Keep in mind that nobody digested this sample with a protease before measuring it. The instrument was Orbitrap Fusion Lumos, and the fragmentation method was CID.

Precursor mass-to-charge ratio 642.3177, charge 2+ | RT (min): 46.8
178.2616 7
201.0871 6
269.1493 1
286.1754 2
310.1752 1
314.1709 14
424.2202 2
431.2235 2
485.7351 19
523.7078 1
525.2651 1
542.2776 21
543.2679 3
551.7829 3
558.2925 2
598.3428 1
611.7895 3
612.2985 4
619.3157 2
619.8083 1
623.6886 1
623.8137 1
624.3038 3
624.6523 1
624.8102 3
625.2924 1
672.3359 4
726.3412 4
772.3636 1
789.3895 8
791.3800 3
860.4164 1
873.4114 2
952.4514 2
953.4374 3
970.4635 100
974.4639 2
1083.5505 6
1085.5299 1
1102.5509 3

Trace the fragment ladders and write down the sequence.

Charge 2+ and m/z 642.3177 put the neutral mass of the precursor at 1282.621 Da.

y ladder (C-terminus first), start = water + proton (19.018):
y2 310.1752: +291.1574 = possibly K + Y
y3 424.2202: +114.0450 = N
y4 525.2651: +101.0449 = T
y5 612.2985: +87.0334 = S
y6 726.3412: +114.0427 = N
y7 873.4114: +147.0702 = F
y8 970.4635: +97.0521 = P
y9 1083.5505: +113.0870 = L/I
MH+ minus the last y ion: 200.08 = possibly A + E, or C + P

Reading the b ions from the N-terminus, with a proton (1.007) as the start:
b2 201.0871: +200.0798 = possibly A + E, or C + P
b3 314.1709: +113.0838 = L/I
b5 558.2925: +244.1216 = possibly F + P, or L/I + M
b6 672.3359: +114.0434 = N
b8 860.4164: +188.0805 = possibly G + M, or S + T
b9 974.4639: +114.0475 = N
b10 1102.5509: +128.0870 = K
From the last b ion to the whole peptide (MH+, less water): 163.07 = Y

Reading, N- to C-terminus: <200.0798>LPFNSTNKY (unresolved stretches are given as masses). Any L could be I.

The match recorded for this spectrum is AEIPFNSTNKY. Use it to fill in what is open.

200.0798: AE, 200.080 by calculation
The whole peptide comes to 1282.619 Da, against 1282.621 measured.

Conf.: 99%
Peak labels:
  970.4635 y8+
  542.2776 y9++
  485.7351 y8++
  314.1709 b3+
  201.0871 b2+
  1083.5505 y9+
  672.3359 b6+
  726.3412 y6+
  612.2985 y5+
  1102.5509 b10+
  551.7829 b10++
  543.2679 b10-NH3++
  953.4374 y8-NH3+
  431.2235 int(STNK)
  974.4639 b9+
  952.4514 y8-H2O+
  558.2925 b5+
  873.4114 y7+
  286.1754 a3+
  424.2202 y3+
  525.2651 y4+
  310.1752 y2+
  1085.5299 b10-NH3+
  860.4164 b8+